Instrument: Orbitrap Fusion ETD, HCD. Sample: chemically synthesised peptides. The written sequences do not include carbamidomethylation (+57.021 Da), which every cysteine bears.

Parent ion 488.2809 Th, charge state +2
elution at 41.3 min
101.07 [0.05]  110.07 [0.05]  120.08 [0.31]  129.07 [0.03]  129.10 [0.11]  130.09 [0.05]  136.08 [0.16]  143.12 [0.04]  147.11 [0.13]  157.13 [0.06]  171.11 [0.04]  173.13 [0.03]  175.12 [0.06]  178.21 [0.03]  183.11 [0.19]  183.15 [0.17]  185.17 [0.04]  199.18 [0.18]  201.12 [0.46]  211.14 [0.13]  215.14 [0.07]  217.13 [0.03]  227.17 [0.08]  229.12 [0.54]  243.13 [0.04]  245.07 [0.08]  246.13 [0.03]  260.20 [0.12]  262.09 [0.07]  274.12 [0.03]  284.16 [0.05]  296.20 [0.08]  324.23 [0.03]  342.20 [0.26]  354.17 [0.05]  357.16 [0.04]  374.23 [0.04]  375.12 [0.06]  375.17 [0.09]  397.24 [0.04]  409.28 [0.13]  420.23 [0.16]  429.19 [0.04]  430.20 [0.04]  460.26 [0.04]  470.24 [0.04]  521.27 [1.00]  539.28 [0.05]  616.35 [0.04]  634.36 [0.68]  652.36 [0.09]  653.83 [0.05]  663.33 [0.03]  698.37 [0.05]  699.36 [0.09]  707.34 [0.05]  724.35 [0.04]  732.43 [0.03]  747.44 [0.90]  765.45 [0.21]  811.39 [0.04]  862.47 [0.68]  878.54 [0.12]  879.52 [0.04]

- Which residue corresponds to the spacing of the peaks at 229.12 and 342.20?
  It works out to 113.08, which fits leucine or isoleucine (L/I) (residue mass 113.08).

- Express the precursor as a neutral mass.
  Using (m/z − 1.00728) × 2, the mass is 974.547 Da.

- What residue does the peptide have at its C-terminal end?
  Residue: lysine (K).

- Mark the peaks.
  y1-H2O at 129.10; y1-NH3 at 130.09; y1 at 147.11; internal LI-CO at 199.18; a2 at 201.12; internal IT at 215.14; internal LI at 227.17; b2 at 229.12; internal CL-CO at 246.13; y2 at 260.20; internal TC at 262.09; internal CL at 274.12; b3 at 342.20; internal ITC-H2O at 357.16; y6 2+ at 374.23; internal ITC at 375.17; y3 at 420.23; y4 at 521.27; y5-H2O at 616.35; y5 at 634.36; y6 at 747.44; y7 at 862.47

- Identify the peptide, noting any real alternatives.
  1. LDLITCLK, probability 99%